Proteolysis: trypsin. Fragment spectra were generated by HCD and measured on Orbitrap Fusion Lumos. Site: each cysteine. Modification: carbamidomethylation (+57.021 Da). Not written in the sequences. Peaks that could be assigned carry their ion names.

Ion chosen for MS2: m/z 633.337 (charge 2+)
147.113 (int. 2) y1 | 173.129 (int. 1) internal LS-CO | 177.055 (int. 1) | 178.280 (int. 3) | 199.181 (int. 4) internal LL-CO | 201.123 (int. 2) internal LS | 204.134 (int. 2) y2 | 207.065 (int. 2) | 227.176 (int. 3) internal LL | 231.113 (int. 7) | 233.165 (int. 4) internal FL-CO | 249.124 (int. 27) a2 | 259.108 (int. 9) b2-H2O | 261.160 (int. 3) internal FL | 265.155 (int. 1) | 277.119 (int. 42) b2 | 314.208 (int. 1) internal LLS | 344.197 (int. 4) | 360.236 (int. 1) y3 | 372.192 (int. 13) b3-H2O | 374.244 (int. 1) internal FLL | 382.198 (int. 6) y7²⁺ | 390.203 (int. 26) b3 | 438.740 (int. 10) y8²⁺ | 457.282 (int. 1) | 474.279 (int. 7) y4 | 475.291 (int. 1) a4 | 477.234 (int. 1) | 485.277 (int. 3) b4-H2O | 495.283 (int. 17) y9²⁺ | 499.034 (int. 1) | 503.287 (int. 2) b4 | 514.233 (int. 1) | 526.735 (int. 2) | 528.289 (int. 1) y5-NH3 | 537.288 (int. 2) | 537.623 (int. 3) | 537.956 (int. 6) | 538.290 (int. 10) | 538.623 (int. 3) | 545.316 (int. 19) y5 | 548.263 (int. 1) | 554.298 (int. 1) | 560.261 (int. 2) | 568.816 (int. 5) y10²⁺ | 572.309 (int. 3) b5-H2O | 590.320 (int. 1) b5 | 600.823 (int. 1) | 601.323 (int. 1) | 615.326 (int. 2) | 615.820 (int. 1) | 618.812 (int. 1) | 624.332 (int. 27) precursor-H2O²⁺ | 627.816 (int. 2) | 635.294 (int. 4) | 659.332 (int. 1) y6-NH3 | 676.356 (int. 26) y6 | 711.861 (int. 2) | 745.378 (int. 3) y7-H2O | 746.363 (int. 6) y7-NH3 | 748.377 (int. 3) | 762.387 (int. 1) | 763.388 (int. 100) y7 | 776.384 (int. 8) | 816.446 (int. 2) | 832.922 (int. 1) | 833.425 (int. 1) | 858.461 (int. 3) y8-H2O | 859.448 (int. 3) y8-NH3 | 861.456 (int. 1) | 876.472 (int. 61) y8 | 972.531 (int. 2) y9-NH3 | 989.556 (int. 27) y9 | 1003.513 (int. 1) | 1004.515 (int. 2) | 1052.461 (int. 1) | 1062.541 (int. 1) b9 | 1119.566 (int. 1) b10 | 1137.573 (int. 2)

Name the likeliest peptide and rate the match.
EFLLSMANRGK
Estimated probability: 99%

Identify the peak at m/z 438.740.
The peak at m/z 438.740 is assigned to y8²⁺, which represents the last 8 residues (LSMANRGK), charge 2+.